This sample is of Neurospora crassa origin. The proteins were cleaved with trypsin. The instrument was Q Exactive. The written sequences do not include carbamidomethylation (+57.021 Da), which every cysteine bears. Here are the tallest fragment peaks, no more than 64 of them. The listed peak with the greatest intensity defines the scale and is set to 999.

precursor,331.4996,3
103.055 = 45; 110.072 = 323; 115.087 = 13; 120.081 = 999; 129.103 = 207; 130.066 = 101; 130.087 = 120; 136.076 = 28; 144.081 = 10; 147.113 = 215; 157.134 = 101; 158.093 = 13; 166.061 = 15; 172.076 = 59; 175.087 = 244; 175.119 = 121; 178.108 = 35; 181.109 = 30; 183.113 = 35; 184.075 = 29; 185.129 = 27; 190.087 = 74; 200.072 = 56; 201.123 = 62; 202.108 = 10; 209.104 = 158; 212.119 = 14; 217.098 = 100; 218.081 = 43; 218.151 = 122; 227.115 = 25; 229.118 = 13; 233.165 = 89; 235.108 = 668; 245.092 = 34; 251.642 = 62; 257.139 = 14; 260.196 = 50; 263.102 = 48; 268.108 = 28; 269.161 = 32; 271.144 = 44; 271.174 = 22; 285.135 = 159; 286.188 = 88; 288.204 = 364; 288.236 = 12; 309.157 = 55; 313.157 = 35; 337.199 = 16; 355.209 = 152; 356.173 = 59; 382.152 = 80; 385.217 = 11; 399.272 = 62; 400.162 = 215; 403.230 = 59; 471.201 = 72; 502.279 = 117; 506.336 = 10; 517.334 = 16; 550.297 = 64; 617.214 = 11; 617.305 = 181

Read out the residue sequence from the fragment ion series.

Precursor neutral mass is 991.477 Da (m/z 331.4996, charge state 3+).

Reading from the C-terminal end, the y series starts at water plus a proton (19.018):
y1 147.113: +128.095 = K
y2 218.151: +71.038 = A
y3 355.209: +137.058 = H
y4 502.279: +147.070 = F
y5 617.305: +115.026 = D
From the last y ion up to MH+: 375.18 = an unread stretch

These steps get as far as (375.18 Da)DFHAK, leaving the gaps open.

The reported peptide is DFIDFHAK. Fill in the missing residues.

DFI accounts for the 375.18 gap (calc. 375.179).
The whole peptide comes to 991.476 Da, against 991.477 measured.

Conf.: very high, 99%
Annotation:
mz,ion
110.072,immonium H
120.081,immonium F
129.103,y(1)-H2O
130.087,y(1)-NH3
147.113,y(1)
178.108,y(3)^2
181.109,int HA-CO
201.123,y(2)-NH3
209.104,int HA
218.151,y(2)
229.118,int ID
235.108,a(2)
245.092,b(2)-H2O
251.642,y(4)^2
257.139,int FH-CO
263.102,b(2)
285.135,int FH
309.157,y(5)^2
337.199,y(3)-H2O
355.209,y(3)
356.173,int FHA
400.162,int DFH
471.201,int DFHA
502.279,y(4)
617.305,y(5)